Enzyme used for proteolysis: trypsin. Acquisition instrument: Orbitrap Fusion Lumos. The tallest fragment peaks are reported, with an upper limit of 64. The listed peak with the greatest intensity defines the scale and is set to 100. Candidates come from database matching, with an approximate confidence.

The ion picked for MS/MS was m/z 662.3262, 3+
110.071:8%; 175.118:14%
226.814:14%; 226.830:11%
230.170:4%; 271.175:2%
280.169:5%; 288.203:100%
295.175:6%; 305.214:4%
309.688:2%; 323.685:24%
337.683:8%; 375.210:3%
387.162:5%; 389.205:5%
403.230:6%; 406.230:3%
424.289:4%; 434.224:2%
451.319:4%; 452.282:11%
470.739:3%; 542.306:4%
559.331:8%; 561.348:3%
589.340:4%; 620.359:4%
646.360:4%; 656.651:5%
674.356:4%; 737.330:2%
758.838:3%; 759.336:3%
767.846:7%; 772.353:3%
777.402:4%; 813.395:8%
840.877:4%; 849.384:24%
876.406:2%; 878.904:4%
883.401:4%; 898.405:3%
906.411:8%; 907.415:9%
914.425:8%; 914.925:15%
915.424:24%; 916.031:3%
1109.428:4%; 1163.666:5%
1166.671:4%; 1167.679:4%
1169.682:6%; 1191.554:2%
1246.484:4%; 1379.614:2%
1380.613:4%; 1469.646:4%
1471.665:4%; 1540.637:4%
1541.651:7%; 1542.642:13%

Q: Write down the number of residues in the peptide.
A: Peptide length = 13 residues.

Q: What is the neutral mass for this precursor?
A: 1983.957 Da, calculated as (m/z − 1.00728) × 3.

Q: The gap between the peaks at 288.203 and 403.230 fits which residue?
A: Here the gap is 115.027, a match for aspartate (D) with its residue mass of 115.027.

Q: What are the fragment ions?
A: 175.118 -> y1 +R, 288.203 -> y2 +I, 403.230 -> y3 +D, 559.331 -> y4 +R, 280.169 -> y4²⁺, 674.356 -> y5 +D, 337.683 -> y5²⁺, 452.282 -> b1 +[TMTpro]-F, 589.340 -> b2 +H, 295.175 -> b2²⁺, 646.360 -> b3 +G, 323.685 -> b3²⁺, 777.402 -> b4 +M, 389.205 -> b4²⁺, 470.739 -> b5²⁺ +Y, 849.384 -> b11²⁺, 271.175 -> y2-NH3, 542.306 -> y4-NH3, 772.353 -> y6-NH3, 758.838 -> y12-NH3²⁺, 840.877 -> b11-NH3²⁺, 424.289 -> a1, 561.348 -> a2, 656.651 -> precursor-NH3³⁺, 387.162 -> DDR internal, 110.071 -> imm(H), 305.214 -> cleaved tag, 759.336 -> y12-NH3²⁺ iso1

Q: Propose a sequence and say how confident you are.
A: [TMTpro]-FHGMYQQDDRDIR, 0.99

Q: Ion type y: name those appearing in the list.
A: y1, y2, y3, y4 and y5.

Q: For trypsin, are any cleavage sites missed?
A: Uncut after R10; total 1.

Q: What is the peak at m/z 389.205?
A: The signal at m/z 389.205 is annotated b4²⁺: the first 4 residues (FHGM), charge 2+.

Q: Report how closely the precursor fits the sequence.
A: The m/z calculates to 662.3255, so the error is +1.1 ppm.